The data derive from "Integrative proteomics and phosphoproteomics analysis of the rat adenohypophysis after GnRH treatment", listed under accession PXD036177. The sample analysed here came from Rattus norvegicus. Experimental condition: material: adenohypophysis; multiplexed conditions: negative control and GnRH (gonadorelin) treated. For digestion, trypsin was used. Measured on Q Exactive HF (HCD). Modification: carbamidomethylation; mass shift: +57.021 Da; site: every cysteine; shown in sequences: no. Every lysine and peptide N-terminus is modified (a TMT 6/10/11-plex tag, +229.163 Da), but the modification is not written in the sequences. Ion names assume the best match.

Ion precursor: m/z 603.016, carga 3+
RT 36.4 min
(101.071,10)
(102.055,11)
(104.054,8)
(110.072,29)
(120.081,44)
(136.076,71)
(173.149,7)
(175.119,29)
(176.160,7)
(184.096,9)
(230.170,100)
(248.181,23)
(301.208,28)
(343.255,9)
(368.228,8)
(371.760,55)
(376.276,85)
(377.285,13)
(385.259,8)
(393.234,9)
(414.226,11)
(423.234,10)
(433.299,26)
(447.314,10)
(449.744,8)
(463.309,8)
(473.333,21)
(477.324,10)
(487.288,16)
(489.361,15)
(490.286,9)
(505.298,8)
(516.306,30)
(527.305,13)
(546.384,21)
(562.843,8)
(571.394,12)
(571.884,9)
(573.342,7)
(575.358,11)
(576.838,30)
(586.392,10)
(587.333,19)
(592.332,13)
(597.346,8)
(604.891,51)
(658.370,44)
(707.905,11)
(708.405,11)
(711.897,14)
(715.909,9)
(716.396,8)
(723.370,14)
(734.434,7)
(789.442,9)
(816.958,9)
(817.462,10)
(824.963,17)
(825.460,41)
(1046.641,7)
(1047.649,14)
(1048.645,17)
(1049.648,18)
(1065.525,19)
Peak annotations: 175.12 y1, 385.26 y3, 371.76 y4^2, 715.91 y10^2, 592.33 b3, 723.37 b4, 1065.53 b7, 711.90 b8^2, 816.96 b10^2, 368.23 y3-17, 597.35 p-17^3, 101.07 imm. Q, 104.05 imm. M, 120.08 imm. F, 230.17 tag ion, 817.46 b10^2 isotope
Interpretation: FSQMVQDKPLR
ID confidence: 98%
Could also be: none found
Elemental formula: C75[13C]8H137N19[15N]2O21S; Share of listed intensity explained: 29%; Precursor neutral mass: 1806.026 Da; Residues whose order the peaks leave open: S2-Q3, V5-D7, P9-L10